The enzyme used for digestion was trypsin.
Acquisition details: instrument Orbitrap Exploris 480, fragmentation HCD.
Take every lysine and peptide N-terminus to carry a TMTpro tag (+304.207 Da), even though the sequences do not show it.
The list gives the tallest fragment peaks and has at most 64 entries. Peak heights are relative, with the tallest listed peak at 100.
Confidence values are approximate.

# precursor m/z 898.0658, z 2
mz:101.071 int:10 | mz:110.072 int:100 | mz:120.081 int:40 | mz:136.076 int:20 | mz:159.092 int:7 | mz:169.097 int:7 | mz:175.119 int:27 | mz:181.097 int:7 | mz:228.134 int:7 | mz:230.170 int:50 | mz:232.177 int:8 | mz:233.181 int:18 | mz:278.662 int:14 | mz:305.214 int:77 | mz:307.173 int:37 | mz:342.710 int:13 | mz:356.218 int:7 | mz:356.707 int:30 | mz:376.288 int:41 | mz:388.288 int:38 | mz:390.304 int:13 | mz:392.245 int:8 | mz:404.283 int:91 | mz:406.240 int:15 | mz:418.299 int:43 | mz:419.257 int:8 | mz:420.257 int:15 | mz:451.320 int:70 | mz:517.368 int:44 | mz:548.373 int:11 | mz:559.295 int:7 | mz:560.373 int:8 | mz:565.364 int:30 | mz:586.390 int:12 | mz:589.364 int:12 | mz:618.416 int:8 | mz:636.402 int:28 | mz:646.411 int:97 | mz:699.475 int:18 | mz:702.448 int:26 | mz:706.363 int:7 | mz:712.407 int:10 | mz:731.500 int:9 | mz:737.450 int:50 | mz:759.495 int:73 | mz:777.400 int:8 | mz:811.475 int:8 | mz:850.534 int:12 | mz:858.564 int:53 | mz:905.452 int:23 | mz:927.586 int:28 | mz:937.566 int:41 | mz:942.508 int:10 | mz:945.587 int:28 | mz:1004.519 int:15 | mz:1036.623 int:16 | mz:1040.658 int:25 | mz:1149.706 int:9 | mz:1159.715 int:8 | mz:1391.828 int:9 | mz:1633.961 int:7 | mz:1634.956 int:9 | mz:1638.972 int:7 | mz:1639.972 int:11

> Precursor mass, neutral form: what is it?
Neutral mass = 2 × (m/z − 1.00728) = 1794.117 Da.

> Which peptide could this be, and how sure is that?
1. VLELVSITANK [0.99]

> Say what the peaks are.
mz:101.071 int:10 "?" | mz:110.072 int:100 "?" | mz:120.081 int:40 "?" | mz:136.076 int:20 "?" | mz:159.092 int:7 "?" | mz:169.097 int:7 "?" | mz:175.119 int:27 "?" | mz:181.097 int:7 "?" | mz:228.134 int:7 "?" | mz:230.170 int:50 "?" | mz:232.177 int:8 "?" | mz:233.181 int:18 "?" | mz:278.662 int:14 "?" | mz:305.214 int:77 "intact tag" | mz:307.173 int:37 "?" | mz:342.710 int:13 "?" | mz:356.218 int:7 "internal LEL" | mz:356.707 int:30 "?" | mz:376.288 int:41 "a1" | mz:388.288 int:38 "?" | mz:390.304 int:13 "?" | mz:392.245 int:8 "?" | mz:404.283 int:91 "b1" | mz:406.240 int:15 "?" | mz:418.299 int:43 "?" | mz:419.257 int:8 "?" | mz:420.257 int:15 "?" | mz:451.320 int:70 "y1" | mz:517.368 int:44 "b2" | mz:548.373 int:11 "?" | mz:559.295 int:7 "?" | mz:560.373 int:8 "?" | mz:565.364 int:30 "y2" | mz:586.390 int:12 "?" | mz:589.364 int:12 "?" | mz:618.416 int:8 "a3" | mz:636.402 int:28 "y3" | mz:646.411 int:97 "b3" | mz:699.475 int:18 "?" | mz:702.448 int:26 "?" | mz:706.363 int:7 "?" | mz:712.407 int:10 "?" | mz:731.500 int:9 "a4" | mz:737.450 int:50 "y4" | mz:759.495 int:73 "b4" | mz:777.400 int:8 "?" | mz:811.475 int:8 "?" | mz:850.534 int:12 "y5" | mz:858.564 int:53 "b5" | mz:905.452 int:23 "?" | mz:927.586 int:28 "b6-H2O" | mz:937.566 int:41 "y6" | mz:942.508 int:10 "?" | mz:945.587 int:28 "b6" | mz:1004.519 int:15 "?" | mz:1036.623 int:16 "?" | mz:1040.658 int:25 "?" | mz:1149.706 int:9 "?" | mz:1159.715 int:8 "?" | mz:1391.828 int:9 "?" | mz:1633.961 int:7 "?" | mz:1634.956 int:9 "?" | mz:1638.972 int:7 "?" | mz:1639.972 int:11 "?"